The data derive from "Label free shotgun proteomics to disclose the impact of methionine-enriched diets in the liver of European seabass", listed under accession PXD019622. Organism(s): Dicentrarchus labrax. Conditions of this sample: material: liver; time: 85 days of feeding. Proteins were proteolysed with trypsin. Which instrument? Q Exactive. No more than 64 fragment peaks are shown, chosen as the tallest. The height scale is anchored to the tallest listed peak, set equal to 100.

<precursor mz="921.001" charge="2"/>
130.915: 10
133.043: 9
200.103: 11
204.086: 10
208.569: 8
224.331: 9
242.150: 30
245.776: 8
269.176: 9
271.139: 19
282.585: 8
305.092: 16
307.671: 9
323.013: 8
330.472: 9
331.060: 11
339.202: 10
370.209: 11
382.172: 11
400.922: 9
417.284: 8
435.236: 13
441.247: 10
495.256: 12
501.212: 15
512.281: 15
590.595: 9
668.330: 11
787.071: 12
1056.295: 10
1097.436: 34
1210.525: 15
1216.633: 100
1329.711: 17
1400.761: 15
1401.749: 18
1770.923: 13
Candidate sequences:
1. LQQAALPLLSNEQC(+57.02)KK | 0.90
PTMs: carbamidomethylation on C14
Theoretical neutral mass: 1839.9877 Da
Bond coverage: 6 of 15
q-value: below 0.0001
Protein match: chymotrypsin (LOC127351038, A0A8C4HM90)
Taxon: Dicentrarchus labrax
Stretches of unproven order: L1-Q2, P7-Q13, C14-K16
Assigned peaks:
y3: 435.236
y10: 1216.633
y11: 1329.711
y12: 1400.761
b2: 242.150
b3: 370.209
b4: 441.247
b5: 512.281
b5-NH3: 495.256
internal-QA: 200.103
internal-QAA: 271.139
imm C(cam): 133.043